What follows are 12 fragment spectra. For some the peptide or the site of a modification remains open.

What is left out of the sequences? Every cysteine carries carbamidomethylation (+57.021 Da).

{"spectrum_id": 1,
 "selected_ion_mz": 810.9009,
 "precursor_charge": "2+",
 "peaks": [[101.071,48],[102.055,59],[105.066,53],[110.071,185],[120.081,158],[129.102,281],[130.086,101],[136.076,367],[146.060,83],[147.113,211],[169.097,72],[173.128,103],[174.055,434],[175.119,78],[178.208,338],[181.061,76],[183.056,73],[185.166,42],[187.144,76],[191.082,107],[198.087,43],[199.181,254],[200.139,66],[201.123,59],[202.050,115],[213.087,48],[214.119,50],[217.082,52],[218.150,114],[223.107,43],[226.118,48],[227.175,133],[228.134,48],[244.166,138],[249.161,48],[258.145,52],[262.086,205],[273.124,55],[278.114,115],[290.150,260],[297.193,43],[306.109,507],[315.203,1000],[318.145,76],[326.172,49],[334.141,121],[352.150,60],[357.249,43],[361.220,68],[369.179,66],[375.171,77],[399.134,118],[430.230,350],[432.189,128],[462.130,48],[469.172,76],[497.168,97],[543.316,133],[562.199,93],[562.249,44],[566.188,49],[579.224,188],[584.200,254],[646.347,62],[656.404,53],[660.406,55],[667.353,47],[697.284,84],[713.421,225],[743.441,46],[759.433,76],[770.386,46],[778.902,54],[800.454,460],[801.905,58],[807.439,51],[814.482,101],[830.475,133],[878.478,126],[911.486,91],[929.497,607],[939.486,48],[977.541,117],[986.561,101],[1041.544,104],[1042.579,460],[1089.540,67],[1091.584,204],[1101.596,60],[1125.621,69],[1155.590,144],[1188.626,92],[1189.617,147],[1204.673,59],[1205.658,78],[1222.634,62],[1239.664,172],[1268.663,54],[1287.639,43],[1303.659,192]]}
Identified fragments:
102.055 → immonium E
129.102 → y1-H2O+
130.086 → y1-NH3+
147.113 → y1+
244.166 → y2+
357.249 → y3+
432.189 → b3-H2O+
800.454 → y7+
801.905 → prec-H2O++
911.486 → y8-H2O+
929.497 → y8+
1042.579 → y9+
Ranked matches: {"(ac)-T(ph)LIEIELNESIPK": 0.90}
Modified residues: acetylation on the N-terminus and phosphorylation on T1; Precursor mass error: -11.5 ppm; Bonds covered: 6 of 12; Stretches of unproven order: T1-E4, L7-S10

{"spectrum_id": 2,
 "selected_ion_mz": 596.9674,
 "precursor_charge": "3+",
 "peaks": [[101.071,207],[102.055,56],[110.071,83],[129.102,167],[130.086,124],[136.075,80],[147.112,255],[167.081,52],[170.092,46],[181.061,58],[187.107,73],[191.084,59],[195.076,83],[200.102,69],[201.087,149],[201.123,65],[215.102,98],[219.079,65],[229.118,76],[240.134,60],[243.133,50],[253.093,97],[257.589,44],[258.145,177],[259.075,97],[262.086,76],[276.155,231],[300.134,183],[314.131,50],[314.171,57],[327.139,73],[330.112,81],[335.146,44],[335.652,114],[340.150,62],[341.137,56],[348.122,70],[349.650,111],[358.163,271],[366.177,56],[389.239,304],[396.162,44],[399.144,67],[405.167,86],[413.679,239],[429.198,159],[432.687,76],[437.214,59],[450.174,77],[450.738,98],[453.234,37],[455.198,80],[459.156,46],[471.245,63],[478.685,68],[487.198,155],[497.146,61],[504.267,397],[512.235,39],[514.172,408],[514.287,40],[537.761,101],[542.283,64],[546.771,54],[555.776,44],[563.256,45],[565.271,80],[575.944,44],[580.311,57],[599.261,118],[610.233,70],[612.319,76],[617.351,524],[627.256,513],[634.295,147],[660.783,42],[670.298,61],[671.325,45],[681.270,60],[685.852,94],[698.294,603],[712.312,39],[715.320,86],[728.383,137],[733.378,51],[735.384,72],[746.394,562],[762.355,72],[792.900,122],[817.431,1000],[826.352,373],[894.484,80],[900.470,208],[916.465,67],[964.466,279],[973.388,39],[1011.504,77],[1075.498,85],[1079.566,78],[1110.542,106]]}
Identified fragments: none
Ranked matches: no confident match

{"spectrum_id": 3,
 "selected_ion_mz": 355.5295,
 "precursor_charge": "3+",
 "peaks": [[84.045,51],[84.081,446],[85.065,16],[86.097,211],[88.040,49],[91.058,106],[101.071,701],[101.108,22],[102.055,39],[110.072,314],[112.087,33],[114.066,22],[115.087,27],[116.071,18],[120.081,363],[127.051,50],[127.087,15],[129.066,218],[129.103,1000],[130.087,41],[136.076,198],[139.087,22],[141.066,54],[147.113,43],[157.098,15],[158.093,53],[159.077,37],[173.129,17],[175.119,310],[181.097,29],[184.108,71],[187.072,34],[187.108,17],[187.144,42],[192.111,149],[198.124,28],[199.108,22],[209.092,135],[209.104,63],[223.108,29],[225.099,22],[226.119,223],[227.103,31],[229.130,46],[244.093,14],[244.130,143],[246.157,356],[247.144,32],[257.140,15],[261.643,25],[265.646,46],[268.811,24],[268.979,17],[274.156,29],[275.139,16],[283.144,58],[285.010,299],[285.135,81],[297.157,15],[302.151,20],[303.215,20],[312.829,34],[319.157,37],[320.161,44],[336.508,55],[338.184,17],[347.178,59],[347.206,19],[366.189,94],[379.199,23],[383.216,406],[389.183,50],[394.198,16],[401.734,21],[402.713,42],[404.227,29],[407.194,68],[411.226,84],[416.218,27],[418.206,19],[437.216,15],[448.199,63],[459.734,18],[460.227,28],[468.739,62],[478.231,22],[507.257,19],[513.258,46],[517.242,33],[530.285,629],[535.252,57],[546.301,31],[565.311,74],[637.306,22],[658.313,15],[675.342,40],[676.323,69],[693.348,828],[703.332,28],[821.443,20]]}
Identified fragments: none
Ranked matches: no reliable match

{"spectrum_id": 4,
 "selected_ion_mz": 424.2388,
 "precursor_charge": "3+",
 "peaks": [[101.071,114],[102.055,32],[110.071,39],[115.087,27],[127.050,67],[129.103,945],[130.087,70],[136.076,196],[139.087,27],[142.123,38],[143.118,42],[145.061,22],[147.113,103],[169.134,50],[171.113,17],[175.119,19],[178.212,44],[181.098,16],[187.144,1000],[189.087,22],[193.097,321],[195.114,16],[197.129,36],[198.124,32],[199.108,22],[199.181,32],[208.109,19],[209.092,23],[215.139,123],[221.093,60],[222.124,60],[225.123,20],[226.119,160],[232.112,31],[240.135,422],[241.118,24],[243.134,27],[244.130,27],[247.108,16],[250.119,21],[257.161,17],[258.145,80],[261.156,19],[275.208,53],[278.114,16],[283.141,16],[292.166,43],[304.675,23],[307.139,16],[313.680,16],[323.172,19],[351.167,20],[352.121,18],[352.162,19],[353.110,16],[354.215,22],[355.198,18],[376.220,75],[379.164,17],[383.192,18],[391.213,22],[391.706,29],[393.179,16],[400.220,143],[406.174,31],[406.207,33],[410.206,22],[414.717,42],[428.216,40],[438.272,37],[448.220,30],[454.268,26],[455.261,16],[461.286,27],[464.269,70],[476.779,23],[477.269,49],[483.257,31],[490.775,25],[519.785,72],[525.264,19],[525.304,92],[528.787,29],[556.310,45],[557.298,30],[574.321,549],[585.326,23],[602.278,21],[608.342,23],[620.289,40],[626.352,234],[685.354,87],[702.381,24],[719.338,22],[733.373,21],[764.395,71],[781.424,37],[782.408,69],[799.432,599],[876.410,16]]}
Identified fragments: none
Ranked matches: none found

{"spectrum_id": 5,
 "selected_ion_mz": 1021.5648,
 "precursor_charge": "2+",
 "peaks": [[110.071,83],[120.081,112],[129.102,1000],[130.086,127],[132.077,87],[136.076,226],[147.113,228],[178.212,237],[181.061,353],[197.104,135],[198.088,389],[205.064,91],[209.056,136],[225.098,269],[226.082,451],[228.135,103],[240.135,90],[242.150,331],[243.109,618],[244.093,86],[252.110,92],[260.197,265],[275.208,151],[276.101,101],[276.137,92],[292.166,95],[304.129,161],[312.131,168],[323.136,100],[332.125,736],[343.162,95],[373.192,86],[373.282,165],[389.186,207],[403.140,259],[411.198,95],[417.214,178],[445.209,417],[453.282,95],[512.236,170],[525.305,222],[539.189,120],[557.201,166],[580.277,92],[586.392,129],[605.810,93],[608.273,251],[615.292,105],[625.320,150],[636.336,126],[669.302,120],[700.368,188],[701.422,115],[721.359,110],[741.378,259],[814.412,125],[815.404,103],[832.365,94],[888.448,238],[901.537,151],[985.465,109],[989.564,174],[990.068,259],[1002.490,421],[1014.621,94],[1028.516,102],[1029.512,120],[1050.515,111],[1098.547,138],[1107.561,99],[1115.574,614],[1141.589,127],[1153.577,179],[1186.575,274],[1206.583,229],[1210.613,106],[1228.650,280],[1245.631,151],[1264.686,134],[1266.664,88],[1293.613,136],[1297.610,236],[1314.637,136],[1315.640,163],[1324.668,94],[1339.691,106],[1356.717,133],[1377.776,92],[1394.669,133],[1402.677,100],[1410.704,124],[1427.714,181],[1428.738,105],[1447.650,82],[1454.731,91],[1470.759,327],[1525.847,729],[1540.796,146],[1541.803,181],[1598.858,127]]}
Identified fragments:
129.102 → y1-H2O+
130.086 → y1-NH3+
147.113 → y1+
242.150 → b3+
260.197 → y2+
373.282 → y3+
389.186 → b4+
453.282 → b5-CH4SO+
586.392 → y5+
605.810 → b12-H2O++
701.422 → y6+
901.537 → y8+
989.564 → prec-CH4SO++
990.068 → prec-CH4SO++ isotope
1014.621 → y9+
1028.516 → b10+
1029.512 → b10+ isotope
1141.589 → b11+
1210.613 → b12-H2O+
1525.847 → y14+
Ranked matches: {"IAGM(ox)KPGDEIISIDNVILK": 0.99}
Modified residues: oxidation on M4; Precursor mass error: +1.0 ppm; Bonds covered: 10 of 18; Stretches of unproven order: I1-G3, P6-I10, S12-I13, N15-V16

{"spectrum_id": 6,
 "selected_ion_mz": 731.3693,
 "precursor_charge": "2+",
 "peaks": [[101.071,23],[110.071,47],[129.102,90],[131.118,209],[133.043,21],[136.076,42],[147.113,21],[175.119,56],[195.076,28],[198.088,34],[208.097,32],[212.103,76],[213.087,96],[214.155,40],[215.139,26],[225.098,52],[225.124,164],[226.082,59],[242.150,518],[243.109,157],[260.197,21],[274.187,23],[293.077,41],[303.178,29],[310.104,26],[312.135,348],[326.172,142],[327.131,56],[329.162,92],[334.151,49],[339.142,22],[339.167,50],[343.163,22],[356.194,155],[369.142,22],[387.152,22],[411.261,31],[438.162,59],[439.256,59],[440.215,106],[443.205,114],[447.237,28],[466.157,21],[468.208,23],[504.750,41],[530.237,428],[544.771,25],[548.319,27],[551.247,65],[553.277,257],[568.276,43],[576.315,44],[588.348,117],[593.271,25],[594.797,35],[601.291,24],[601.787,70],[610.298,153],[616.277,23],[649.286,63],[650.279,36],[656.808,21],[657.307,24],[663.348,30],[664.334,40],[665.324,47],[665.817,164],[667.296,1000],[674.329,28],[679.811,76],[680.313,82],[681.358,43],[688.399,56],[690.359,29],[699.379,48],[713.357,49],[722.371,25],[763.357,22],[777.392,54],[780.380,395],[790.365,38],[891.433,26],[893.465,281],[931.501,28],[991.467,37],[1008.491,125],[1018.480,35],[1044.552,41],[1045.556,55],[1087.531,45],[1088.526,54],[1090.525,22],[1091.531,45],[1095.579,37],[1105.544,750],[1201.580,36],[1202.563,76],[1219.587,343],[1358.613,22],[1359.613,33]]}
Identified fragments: none
Ranked matches: none found

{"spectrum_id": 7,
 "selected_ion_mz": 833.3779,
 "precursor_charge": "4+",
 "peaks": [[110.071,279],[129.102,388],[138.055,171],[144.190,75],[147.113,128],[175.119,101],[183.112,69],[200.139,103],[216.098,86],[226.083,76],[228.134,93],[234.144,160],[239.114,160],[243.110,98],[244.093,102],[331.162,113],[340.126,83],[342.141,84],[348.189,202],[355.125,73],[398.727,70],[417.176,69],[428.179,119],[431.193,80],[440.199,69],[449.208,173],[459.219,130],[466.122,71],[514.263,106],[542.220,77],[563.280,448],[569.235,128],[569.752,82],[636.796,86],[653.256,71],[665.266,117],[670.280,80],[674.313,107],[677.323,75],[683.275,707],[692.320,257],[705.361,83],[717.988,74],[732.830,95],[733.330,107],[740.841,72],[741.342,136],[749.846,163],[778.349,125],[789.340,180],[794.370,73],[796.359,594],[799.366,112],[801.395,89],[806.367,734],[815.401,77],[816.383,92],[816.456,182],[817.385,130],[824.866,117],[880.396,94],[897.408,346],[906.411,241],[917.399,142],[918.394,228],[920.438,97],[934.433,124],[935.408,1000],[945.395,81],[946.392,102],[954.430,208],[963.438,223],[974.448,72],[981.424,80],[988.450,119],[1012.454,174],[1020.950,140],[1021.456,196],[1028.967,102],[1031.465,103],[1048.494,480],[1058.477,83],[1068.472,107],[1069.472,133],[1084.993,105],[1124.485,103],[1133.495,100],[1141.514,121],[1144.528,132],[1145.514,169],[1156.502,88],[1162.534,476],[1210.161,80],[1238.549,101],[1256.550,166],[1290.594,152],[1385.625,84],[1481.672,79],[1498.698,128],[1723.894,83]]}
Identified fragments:
110.071 → immonium H
129.102 → y1-H2O+
147.113 → y1+
200.139 → internal NL-CO
216.098 → internal TN
226.083 → internal EN-H2O
228.134 → internal NL
234.144 → y2+
239.114 → b2+
243.110 → internal NQ
244.093 → internal EN
331.162 → y3-NH3+
342.141 → b6++
348.189 → y3+
417.176 → internal SQNS
428.179 → internal NPSE
449.208 → b8++
459.219 → y4-NH3+
542.220 → internal PSENN
563.280 → y5+
569.235 → b5+
636.796 → y11-H2O++
665.266 → b6-H2O+
670.280 → internal PSENNQ
674.313 → y6-H2O+
683.275 → b6+
692.320 → y6+
740.841 → b14-H2O++
741.342 → b14-NH3++
749.846 → b14++
778.349 → b7-H2O+
789.340 → y7-NH3+
796.359 → b7+
806.367 → y7+
897.408 → b8+
906.411 → b17++
917.399 → y8-H2O+
918.394 → y8-H2O+ isotope
935.408 → y8+
954.430 → b9+
963.438 → b18++
1028.967 → y18-NH3++
1031.465 → y9-NH3+
1048.494 → y9+
1068.472 → b10+
1069.472 → b10+ isotope
1141.514 → b21++
1144.528 → y10-H2O+
1145.514 → y10-NH3+
1162.534 → y10+
1238.549 → b12-H2O+
1256.550 → b12+
1290.594 → y11+
1481.672 → b14-NH3+
1498.698 → b14+
Ranked matches: {"HTNSENLTGNSTKNPSENNQNLENESQNSK via the M+1 peak": 0.85}
Modified residues: none; Bonds covered: 21 of 29; Stretches of unproven order: H1-T2, N3-E5, S11-T12, K13-N14, P15-E17, S26-Q27

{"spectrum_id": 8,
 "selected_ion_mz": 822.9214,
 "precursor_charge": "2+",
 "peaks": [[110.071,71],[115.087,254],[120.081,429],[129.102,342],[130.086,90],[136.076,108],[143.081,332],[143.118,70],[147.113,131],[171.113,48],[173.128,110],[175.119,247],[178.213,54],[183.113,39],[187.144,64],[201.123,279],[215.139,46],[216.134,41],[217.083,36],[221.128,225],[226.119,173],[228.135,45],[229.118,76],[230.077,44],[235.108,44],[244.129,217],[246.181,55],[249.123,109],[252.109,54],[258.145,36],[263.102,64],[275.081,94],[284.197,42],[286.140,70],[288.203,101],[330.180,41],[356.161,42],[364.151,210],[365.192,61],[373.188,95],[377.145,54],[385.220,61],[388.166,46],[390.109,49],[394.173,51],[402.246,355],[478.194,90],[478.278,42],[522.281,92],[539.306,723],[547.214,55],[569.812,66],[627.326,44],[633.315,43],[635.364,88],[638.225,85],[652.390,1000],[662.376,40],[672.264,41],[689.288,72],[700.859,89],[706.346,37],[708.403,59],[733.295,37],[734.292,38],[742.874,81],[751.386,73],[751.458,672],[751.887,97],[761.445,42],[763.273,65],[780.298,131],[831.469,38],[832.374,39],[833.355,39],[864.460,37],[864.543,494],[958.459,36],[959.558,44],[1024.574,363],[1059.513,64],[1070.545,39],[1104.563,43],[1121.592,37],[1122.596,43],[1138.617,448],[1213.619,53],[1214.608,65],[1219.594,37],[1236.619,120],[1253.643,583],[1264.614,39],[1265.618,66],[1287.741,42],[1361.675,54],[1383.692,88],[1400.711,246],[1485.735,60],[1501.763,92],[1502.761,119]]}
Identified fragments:
110.071 → immonium H
120.081 → immonium F
175.119 → y1+
215.139 → a2+
221.128 → internal TF-CO
228.135 → internal NI
230.077 → internal DN
235.108 → internal FD-CO
249.123 → internal TF
252.109 → internal HN
263.102 → internal FD
275.081 → internal NC
288.203 → y2+
364.151 → internal TFD
365.192 → internal LHN
373.188 → internal CLV
377.145 → internal FDN
385.220 → y3-NH3+
388.166 → internal NCL
390.109 → internal DNC
402.246 → y3+
478.194 → internal TFDN
478.278 → internal LHNI
522.281 → y4-NH3+
539.306 → y4+
569.812 → y9++
627.326 → y10++
635.364 → y5-NH3+
652.390 → y5+
700.859 → y11++
742.874 → y12-NH3++
751.386 → y12++
751.458 → y6+
751.887 → y12++ isotope
864.543 → y7+
1024.574 → y8+
1121.592 → y9-NH3+
1122.596 → y9-NH3+ isotope
1138.617 → y9+
1236.619 → y10-NH3+
1253.643 → y10+
1383.692 → y11-NH3+
1400.711 → y11+
1501.763 → y12+
1502.761 → y12+ isotope
Ranked matches: {"(ac)-VTFDNCLVLHNIR via the M+2 peak": 0.90}
Modified residues: acetylation on the N-terminus; Bonds covered: 12 of 12; Stretches of unproven order: none

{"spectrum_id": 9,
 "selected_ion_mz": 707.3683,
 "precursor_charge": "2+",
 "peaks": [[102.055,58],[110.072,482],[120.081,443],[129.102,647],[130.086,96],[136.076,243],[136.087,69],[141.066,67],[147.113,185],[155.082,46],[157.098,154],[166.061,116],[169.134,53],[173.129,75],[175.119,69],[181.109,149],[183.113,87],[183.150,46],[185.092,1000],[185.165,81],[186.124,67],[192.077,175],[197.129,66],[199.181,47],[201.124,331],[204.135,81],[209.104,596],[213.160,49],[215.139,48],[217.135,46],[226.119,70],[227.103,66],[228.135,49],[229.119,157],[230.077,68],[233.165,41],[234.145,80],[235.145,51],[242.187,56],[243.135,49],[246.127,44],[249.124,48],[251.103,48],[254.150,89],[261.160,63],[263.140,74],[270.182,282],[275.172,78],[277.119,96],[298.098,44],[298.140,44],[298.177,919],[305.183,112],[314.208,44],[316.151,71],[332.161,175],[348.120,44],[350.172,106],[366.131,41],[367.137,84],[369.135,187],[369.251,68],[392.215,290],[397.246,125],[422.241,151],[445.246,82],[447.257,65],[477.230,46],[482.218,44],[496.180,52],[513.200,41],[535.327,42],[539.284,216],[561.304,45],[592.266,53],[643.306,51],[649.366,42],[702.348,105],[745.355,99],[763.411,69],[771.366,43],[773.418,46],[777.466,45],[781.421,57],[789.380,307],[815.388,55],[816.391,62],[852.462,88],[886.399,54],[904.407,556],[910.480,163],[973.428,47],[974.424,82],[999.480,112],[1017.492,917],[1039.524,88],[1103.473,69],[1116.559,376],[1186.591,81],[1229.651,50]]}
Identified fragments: none
Ranked matches: unknown

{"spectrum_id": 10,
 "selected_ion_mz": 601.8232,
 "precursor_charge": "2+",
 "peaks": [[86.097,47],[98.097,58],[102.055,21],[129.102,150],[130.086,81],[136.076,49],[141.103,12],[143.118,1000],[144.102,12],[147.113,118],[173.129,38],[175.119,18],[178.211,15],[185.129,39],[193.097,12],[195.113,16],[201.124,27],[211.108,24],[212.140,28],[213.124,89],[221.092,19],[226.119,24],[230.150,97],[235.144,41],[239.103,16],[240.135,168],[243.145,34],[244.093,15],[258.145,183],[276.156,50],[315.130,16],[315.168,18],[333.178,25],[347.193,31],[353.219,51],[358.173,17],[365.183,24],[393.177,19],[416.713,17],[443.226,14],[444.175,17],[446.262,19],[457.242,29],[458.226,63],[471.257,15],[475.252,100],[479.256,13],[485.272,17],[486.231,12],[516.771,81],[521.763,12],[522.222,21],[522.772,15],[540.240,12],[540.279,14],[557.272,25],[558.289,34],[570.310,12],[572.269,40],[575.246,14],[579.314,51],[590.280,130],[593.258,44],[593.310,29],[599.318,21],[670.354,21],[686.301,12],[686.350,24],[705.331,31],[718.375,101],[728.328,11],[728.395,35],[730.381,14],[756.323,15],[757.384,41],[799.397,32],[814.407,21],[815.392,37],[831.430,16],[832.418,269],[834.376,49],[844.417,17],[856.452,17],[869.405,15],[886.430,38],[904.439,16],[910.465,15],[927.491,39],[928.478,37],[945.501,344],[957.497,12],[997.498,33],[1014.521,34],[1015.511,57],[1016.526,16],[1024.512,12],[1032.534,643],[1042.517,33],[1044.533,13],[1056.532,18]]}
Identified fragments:
86.097 → immonium L/I
102.055 → immonium E
129.102 → y1-H2O+
130.086 → y1-NH3+
143.118 → a2+
147.113 → y1+
230.150 → a3+
240.135 → b3-H2O+
258.145 → b3+
276.156 → y2+
457.242 → internal LVM(ox)P
471.257 → b5+
516.771 → y9++
593.310 → prec-NH3++
910.465 → b9-NH3+
927.491 → b9+
928.478 → y8-NH3+
945.501 → y8+
1014.521 → y9-H2O+
1015.511 → y9-NH3+
1016.526 → y9-NH3+ isotope
1032.534 → y9+
1056.532 → b10+
Ranked matches: {"AVSVNLVM(ox)PEK": 0.95}
Modified residues: oxidation on M8; Precursor mass error: -4.8 ppm; Bonds covered: 5 of 10; Stretches of unproven order: A1-V2, V4-N5, L6-P9

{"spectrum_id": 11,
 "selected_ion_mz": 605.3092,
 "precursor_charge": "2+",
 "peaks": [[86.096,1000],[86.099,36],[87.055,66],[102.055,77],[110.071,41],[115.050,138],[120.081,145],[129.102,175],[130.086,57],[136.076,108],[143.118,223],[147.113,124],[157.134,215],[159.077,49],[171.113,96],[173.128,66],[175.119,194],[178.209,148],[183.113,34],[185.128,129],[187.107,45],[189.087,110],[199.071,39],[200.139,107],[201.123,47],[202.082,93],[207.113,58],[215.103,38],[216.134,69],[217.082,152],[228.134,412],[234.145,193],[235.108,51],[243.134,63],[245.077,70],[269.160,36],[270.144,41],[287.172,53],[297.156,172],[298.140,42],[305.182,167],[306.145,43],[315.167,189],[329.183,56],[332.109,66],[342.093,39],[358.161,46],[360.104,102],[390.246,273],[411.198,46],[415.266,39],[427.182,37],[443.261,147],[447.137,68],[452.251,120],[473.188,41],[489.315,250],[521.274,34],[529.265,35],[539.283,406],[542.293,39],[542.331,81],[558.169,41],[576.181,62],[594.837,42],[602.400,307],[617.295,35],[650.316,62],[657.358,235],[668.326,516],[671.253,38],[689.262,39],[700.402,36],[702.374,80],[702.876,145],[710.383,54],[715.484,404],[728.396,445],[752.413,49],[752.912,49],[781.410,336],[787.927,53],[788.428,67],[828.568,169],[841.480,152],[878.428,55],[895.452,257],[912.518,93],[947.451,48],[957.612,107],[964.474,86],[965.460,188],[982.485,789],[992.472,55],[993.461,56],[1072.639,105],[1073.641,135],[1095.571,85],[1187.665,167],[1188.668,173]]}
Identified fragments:
86.096 → immonium L/I
87.055 → immonium N
102.055 → immonium E
120.081 → immonium F
129.102 → y1-H2O+
130.086 → y1-NH3+
147.113 → y1+
216.134 → y2-H2O+
234.145 → y2+
270.144 → y5++
287.172 → y3-H2O+
297.156 → internal LSN-H2O
305.182 → y3+
306.145 → internal SFA
315.167 → internal LSN
452.251 → y4+
521.274 → y5-H2O+
539.283 → y5+
650.316 → y6-H2O+
668.326 → y6+
781.410 → y7+
878.428 → y8-NH3+
895.452 → y8+
964.474 → y9-H2O+
965.460 → y9-NH3+
982.485 → y9+
1095.571 → y10+
Ranked matches: {"(ac)-ALSNLESFASK via the M+1 peak": 0.90}
Modified residues: acetylation on the N-terminus; Bonds covered: 10 of 10; Stretches of unproven order: none

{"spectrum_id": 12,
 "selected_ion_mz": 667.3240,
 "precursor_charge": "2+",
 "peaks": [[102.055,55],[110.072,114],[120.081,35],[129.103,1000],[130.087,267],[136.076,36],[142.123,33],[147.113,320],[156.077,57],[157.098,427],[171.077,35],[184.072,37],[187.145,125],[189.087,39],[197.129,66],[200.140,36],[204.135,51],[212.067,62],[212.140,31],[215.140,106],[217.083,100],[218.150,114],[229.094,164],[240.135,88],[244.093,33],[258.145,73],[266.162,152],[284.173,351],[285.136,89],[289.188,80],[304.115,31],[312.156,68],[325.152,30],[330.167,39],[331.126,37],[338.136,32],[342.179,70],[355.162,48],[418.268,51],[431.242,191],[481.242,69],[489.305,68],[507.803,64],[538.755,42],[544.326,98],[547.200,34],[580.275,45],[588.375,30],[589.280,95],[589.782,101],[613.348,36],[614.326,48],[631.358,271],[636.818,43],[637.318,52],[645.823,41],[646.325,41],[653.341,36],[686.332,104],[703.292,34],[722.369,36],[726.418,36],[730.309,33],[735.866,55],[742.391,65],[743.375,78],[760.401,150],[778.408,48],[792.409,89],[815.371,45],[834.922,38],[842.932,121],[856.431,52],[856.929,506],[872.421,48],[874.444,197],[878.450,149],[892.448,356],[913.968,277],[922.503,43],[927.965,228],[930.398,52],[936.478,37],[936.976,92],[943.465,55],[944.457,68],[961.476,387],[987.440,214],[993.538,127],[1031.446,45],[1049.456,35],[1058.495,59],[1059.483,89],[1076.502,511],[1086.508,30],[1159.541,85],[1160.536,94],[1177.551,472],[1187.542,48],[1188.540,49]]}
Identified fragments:
102.055 → immonium E
110.072 → immonium H
120.081 → immonium F
129.103 → y1-H2O+
130.087 → y1-NH3+
147.113 → y1+
266.162 → y2-H2O+
284.173 → y2+
304.115 → internal TDS
312.156 → internal ESL-H2O
330.167 → internal ESL
331.126 → internal SNE
431.242 → y3+
481.242 → y8++
538.755 → y9++
544.326 → y4+
580.275 → y10-H2O++
589.280 → y10++
589.782 → y10++ isotope
613.348 → y5-H2O+
614.326 → y5-NH3+
631.358 → y5+
742.391 → y6-H2O+
743.375 → y6-NH3+
760.401 → y6+
856.431 → y7-H2O+
874.444 → y7+
943.465 → y8-H2O+
944.457 → y8-NH3+
961.476 → y8+
1058.495 → y9-H2O+
1059.483 → y9-NH3+
1076.502 → y9+
1159.541 → y10-H2O+
1160.536 → y10-NH3+
1177.551 → y10+
Ranked matches: {"(ac)-LTDSNESLFHK via the M+1 peak": 0.90}
Modified residues: acetylation on the N-terminus; Bonds covered: 10 of 10; Stretches of unproven order: none

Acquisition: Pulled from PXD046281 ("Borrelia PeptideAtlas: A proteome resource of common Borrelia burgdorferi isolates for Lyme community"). Sampled organism(s): Borreliella burgdorferi. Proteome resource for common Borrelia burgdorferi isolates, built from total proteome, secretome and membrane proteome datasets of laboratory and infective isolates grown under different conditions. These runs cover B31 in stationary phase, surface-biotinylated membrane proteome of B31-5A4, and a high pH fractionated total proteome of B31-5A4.